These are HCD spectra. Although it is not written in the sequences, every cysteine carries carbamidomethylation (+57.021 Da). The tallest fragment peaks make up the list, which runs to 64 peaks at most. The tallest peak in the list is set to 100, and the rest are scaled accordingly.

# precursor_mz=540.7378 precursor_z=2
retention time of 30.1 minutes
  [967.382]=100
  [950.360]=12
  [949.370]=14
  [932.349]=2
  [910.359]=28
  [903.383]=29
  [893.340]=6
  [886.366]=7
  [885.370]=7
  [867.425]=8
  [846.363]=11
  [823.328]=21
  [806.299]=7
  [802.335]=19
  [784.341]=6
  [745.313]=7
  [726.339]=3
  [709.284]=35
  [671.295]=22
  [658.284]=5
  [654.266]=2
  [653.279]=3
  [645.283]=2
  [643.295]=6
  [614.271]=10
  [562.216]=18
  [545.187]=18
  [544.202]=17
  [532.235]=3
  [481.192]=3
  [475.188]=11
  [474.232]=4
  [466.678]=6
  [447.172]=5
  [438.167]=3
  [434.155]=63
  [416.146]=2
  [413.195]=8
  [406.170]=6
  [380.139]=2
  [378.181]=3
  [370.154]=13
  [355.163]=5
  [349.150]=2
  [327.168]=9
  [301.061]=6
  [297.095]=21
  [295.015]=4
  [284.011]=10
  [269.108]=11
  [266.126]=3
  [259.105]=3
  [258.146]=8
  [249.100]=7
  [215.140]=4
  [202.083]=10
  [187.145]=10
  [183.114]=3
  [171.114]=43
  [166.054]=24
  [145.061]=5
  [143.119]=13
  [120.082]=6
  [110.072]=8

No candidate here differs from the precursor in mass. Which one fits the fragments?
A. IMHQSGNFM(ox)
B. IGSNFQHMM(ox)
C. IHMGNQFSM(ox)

Answer: B (IGSNFQHMM(ox)). Matched b and y ions by option: 2 for A, 10 for B and 2 for C.

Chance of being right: 0.98
Annotation:
967.382 y(8)
434.155 y(3)
171.114 b(2)
709.284 y(5)
903.383 y(8)-CH4SO
910.359 y(7)
166.054 y(1)
297.095 y(2)
823.328 y(6)
562.216 y(4)
545.187 y(4)-NH3
544.202 y(4)-H2O
949.370 y(8)-H2O
370.154 y(3)-CH4SO
143.119 a(2)
950.360 y(8)-NH3
846.363 y(7)-CH4SO
475.188 y(8)-H2O^2
269.108 int. HM
202.083 int. SN
413.195 int. FQH
258.146 b(3)
110.072 immonium H
806.299 y(6)-NH3
120.082 immonium F
893.340 y(7)-NH3
447.172 y(7)-NH3^2
355.163 b(4)-NH3
145.061 int. GS
266.126 int. QH
259.105 int. GSN
416.146 y(3)-H2O
645.283 y(5)-CH4SO
349.150 int. SNF